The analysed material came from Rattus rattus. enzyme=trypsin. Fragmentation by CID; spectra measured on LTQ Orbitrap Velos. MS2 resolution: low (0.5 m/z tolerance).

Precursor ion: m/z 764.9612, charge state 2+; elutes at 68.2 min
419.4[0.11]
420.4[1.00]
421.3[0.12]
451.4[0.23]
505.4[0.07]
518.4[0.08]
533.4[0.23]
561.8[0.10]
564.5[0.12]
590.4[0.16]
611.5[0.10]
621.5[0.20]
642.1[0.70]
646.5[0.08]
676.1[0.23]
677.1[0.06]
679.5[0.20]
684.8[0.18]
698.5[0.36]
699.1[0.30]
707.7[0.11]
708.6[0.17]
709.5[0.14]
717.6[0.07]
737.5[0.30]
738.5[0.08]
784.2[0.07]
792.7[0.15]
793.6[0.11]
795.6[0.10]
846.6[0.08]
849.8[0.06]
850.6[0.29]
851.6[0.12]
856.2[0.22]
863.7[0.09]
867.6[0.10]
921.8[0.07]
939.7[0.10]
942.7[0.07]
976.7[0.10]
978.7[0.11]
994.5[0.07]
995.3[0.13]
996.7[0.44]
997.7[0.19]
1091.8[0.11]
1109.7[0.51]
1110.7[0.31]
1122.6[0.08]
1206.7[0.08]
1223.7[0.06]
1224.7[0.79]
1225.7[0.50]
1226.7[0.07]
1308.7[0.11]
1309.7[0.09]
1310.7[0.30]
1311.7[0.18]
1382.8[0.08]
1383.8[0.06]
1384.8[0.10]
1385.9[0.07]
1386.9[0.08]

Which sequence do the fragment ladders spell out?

A precursor at m/z 764.9612 with charge 2+ means a neutral mass of 1527.908 Da.

y series, read from the C-terminus, beginning at water plus a proton (19.018):
y 679.5: +660.5 = a gap of unknown composition
y 792.7: +113.2 = L/I
y 939.7: +147.0 = F
y 996.7: +57.0 = G
y 1109.7: +113.0 = L/I
The gap from the last y ion to the whole peptide (MH+) is 419.2, which corresponds to D with the terminal +304.21

Beginning at a proton (1.007), read the b ions from the N-terminus:
b1 420.4: +419.4 = D with the terminal +304.21
b2 533.4: +113.0 = L/I
b3 590.4: +57.0 = G
b4 737.5: +147.1 = F
b5 850.6: +113.1 = L/I
The last b ion falls 660.3 short of MH+ minus water, which corresponds to a gap of unknown composition

These steps get as far as [iTRAQ8plex]-DLGFL[660.5], leaving the gaps open. Each L may be isoleucine.

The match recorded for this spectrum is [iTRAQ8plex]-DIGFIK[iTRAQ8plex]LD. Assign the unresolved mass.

660.5: K[iTRAQ8plex]LD, 660.411 by calculation
The whole peptide comes to 1527.912 Da, against 1527.908 measured.

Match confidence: firm, 99%
Fragment annotation:
* 420.4 = b1
* 421.3 = b1 13C
* 505.4 = a2
* 533.4 = b2
* 590.4 = b3
* 642.1 = b6++
* 679.5 = y3
* 698.5 = b7++
* 737.5 = b4
* 738.5 = b4 13C
* 792.7 = y4
* 850.6 = b5
* 851.6 = b5 13C
* 939.7 = y5
* 978.7 = y6-H2O
* 996.7 = y6
* 997.7 = y6 13C
* 1091.8 = y7-H2O
* 1109.7 = y7
* 1110.7 = y7 13C